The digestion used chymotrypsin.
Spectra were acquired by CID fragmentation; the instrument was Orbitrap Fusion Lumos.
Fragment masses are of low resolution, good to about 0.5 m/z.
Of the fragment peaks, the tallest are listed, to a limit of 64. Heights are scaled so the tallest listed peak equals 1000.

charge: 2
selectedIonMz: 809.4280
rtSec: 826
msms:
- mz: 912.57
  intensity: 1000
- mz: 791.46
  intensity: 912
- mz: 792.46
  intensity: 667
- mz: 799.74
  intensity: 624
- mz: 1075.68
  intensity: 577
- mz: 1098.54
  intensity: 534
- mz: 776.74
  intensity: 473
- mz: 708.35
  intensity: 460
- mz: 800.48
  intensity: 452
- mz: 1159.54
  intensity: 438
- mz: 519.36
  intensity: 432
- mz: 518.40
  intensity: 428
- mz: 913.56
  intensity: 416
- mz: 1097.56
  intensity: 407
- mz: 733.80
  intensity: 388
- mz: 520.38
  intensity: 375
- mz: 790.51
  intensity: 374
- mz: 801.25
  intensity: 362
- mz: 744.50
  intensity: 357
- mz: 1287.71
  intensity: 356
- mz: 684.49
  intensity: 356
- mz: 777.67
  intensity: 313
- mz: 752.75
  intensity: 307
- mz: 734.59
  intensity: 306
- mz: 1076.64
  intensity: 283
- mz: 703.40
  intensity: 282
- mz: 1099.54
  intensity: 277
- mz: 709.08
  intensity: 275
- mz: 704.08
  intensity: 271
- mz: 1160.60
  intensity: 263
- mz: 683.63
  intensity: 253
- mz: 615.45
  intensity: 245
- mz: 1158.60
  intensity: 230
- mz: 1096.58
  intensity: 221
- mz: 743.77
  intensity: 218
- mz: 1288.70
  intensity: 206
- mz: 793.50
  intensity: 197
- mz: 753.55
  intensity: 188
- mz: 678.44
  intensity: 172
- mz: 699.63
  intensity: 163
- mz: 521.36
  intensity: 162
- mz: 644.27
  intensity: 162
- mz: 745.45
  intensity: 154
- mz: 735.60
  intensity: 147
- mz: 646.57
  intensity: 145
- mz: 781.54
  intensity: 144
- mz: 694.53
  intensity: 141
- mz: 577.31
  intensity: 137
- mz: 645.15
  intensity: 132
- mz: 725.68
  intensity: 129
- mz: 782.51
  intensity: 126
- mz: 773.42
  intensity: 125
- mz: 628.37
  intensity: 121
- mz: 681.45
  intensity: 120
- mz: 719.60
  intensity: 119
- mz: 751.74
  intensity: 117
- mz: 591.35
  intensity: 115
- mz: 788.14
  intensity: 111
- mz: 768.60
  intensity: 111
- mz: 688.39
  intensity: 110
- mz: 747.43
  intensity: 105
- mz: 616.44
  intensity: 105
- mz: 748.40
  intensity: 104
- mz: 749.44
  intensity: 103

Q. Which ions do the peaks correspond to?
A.
y5+	615.45
y6+ +E	744.50
y8+ +PA	912.57
y9+ +Y	1075.68
y11++ +SE	646.57
y12++ +N	703.40
b10+	1159.54
b11+ +K	1287.71
b12++ +Q	708.35
b6-H2O+	688.39
a6+	678.44
precursor-H2O++	800.48
y5+ iso1	616.44
y6+ iso1	745.45
y8+ iso1	913.56
y9+ iso1	1076.64
b10+ iso1	1160.60
b11+ iso1	1288.70

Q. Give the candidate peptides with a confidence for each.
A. IVNSEYPAERKQAL (confidence 99%)

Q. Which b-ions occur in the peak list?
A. b10, b11 and b12.

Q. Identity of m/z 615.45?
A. You are looking at y5+ at m/z 615.45, which corresponds to the last 5 residues (RKQAL), charge 1+.

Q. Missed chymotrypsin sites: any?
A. No, none.